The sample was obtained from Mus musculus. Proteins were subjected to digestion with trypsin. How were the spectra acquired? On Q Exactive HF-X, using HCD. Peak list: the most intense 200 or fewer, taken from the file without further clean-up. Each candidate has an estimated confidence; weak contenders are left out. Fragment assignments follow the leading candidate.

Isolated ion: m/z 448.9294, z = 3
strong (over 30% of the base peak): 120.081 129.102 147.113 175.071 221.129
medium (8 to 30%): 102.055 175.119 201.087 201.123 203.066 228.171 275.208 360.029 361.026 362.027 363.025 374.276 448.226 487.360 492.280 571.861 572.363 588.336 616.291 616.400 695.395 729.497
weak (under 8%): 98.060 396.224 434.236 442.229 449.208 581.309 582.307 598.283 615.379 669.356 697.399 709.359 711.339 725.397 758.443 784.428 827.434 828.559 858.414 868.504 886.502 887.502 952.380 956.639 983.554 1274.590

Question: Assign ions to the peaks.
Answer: y1+ 147.113 | y2+ 275.208 | y3+ 374.276 | y4+ 487.360 | y5+ 616.400 | y6+ 729.497 | y7+ 828.559 | y8+ 956.639 | y10++ 571.861 | y11++ 615.379 | b2+ 203.066 | b6+ 616.291 | b8+ 858.414 | y1-H2O+ 129.102 | b6-H2O+ 598.283 | a2+ 175.071 | Imm-E 102.055 | y10++ 13C 572.363

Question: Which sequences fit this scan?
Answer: DSGEKVLEIVKK 0.99

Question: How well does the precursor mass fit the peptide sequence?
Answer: Taking 448.9293 as the calculated m/z, the error equals +0.3 ppm.

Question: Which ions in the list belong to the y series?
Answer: y1, y2, y3, y4, y5, y6, y7, y8, y10 and y11.

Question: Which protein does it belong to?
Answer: U4/U6.U5 tri-snRNP-associated protein 1 (Sart1, Q9Z315), residues 526 to 537.

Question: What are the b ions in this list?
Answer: b2, b6 and b8.